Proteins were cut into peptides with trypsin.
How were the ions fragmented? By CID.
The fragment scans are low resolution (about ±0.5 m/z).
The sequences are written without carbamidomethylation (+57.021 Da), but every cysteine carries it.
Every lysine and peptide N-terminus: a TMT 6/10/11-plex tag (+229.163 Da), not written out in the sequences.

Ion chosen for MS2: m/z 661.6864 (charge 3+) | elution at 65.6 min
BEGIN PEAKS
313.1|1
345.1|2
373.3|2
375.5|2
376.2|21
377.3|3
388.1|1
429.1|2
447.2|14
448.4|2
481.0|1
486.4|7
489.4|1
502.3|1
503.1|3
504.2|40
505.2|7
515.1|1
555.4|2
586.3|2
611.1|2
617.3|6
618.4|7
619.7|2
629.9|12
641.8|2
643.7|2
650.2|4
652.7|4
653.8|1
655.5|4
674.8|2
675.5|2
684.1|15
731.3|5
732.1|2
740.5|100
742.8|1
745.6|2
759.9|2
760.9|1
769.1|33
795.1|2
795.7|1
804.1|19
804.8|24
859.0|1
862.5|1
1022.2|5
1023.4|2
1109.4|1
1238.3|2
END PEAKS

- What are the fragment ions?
  y1 at 376.2 | y2 at 447.2 | y3 at 504.2 | y4 at 617.3 | b4 at 618.4 | b9 2+ at 555.4 | b10 2+ at 619.7 | b11 2+ at 684.1 | b12 2+ at 740.5 | b13 2+ at 769.1 | b14 2+ at 804.8 | b12-H2O 2+ at 731.3 | y1 isotope at 377.3 | y2 isotope at 448.4 | y3 isotope at 505.2

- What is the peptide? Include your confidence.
  SATEGPSYSEQLGAK
Posterior probability: 99%

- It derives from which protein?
  Cyclin-dependent kinase-like 5 (CDKL5, O76039, Homo sapiens), residues 919 to 933; the same sequence is also encoded elsewhere (other genes: 1).